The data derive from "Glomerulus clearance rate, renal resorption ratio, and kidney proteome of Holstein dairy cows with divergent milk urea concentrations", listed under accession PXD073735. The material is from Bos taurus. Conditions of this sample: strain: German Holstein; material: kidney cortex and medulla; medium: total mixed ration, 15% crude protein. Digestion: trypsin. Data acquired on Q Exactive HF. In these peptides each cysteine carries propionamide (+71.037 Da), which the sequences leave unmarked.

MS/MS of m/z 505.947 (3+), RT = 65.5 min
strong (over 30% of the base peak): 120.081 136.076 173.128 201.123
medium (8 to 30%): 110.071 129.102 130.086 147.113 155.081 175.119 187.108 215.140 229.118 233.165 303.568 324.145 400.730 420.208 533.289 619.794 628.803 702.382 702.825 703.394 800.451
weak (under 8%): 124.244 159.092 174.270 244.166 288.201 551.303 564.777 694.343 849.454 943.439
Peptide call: SISIIDSPGILSGEK
Confidence: 90%
Alternatives: none close
Mods: none
Explained intensity: 44%
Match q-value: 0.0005
Taxon: Bos taurus
Residues whose order the peaks leave open: S1-I2, S3-S7, G9-I10, S12-E14
Identified fragments: y1 at 147.113; y4 at 420.208; y5 at 533.289; y7 at 703.394; y8 at 800.451; y8++ at 400.730; b2 at 201.123; y1-H2O at 129.102; y1-NH3 at 130.086; a2 at 173.128